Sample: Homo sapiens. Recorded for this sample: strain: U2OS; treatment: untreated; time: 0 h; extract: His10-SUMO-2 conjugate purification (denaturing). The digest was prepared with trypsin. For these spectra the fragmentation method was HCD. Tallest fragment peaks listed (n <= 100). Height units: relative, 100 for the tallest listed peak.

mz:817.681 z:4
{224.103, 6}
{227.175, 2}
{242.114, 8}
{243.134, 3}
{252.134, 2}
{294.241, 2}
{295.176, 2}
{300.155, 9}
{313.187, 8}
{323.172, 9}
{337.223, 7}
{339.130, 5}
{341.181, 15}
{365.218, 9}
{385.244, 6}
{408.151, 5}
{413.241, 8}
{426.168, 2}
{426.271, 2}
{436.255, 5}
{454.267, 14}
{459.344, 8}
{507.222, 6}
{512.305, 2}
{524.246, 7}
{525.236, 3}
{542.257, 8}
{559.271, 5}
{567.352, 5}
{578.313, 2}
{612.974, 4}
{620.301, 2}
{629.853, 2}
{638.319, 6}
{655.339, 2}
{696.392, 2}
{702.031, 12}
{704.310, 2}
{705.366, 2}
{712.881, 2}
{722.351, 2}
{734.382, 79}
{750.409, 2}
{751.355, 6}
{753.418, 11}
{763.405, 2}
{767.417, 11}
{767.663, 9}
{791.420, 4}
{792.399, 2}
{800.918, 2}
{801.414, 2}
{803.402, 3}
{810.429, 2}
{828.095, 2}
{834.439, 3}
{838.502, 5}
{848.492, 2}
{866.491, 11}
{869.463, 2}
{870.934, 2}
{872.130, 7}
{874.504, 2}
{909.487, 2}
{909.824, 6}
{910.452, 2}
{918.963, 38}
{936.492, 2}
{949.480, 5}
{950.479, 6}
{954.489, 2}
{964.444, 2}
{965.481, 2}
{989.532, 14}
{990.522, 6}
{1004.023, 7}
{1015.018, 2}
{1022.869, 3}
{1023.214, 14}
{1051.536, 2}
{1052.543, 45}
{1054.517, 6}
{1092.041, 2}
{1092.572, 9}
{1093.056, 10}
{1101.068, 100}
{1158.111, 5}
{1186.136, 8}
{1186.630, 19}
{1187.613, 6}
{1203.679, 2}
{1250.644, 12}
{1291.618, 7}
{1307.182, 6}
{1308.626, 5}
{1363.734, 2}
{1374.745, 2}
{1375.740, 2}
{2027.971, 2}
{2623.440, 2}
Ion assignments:
m/z 224.103: int PGS-H2O
m/z 227.175: int II
m/z 242.114: int PGS
m/z 243.134: int IE
m/z 252.134: int PPG
m/z 300.155: int IEG
m/z 339.130: b4-NH3
m/z 341.181: int PGSV
m/z 365.218: int GLPP
m/z 413.241: int IIEG
m/z 426.168: b5-NH3
m/z 454.267: int PGSVI
m/z 524.246: b6-H2O
m/z 525.236: b6-NH3
m/z 542.257: b6
m/z 567.352: int PGSVII
m/z 612.974: y15+++
m/z 638.319: b7-NH3
m/z 655.339: b7
m/z 702.031: y18+++
m/z 734.382: y19+++
m/z 750.409: b8-H2O
m/z 803.402: y7
m/z 909.487: y24+++
m/z 910.452: y15-NH3++
m/z 918.963: y15++
m/z 936.492: b10-H2O
m/z 950.479: y8
m/z 954.489: b10
m/z 990.522: y27+++
m/z 1004.023: y17++
m/z 1022.869: y28+++
m/z 1052.543: y18++
m/z 1101.068: y19++
m/z 1186.136: y21++
m/z 1186.630: y21++ iso1
m/z 1250.644: y22++
m/z 1307.182: y23++
m/z 1363.734: y24++
Suggested sequence: SNPGSVIIEGLPPGIPFRKPC[Carbamidomethyl]TFGSQNLER
Probability: 0.98
Modifications: carbamidomethylation on C21; Formula: C145H231N41O43S; Calculated monoisotopic mass: 3266.6870 Da; Explained intensity: 63%; Bonds covered: 13 of 29; Species: Homo sapiens; Order not shown by the fragments: S1-N2, G4-V6, G14-I15, P16-T22, G24-R30